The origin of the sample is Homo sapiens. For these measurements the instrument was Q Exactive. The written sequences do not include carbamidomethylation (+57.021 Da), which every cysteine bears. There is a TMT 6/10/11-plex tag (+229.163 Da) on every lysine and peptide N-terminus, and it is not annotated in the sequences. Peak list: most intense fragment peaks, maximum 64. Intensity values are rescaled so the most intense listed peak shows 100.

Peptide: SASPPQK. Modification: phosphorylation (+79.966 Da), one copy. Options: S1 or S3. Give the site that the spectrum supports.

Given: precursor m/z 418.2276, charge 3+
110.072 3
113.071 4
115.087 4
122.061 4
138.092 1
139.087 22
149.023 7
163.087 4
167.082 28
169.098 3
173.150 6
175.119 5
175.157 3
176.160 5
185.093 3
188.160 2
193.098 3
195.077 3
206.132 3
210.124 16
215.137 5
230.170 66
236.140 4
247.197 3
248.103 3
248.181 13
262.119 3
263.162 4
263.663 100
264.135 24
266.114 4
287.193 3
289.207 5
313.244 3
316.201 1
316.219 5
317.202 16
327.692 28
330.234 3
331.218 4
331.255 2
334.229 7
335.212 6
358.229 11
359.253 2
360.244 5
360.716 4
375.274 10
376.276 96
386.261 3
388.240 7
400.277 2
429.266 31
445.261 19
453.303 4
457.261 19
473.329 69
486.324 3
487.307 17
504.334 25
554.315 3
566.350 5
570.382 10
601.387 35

The position is S3, as in SAS[Phospho]PPQK. Placement on S3 fits b1 at 317.202 and b2 at 388.240; placement on S1 does not.

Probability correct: 99%
Assignments:
230.170	cleaved tag
289.207	a1
317.202	b1
359.253	y1-NH3
360.244	a2
376.276	y1
388.240	b2
457.261	b3-H3PO4
486.324	y2-H2O
487.307	y2-NH3
504.334	y2
554.315	b4-H3PO4
601.387	y3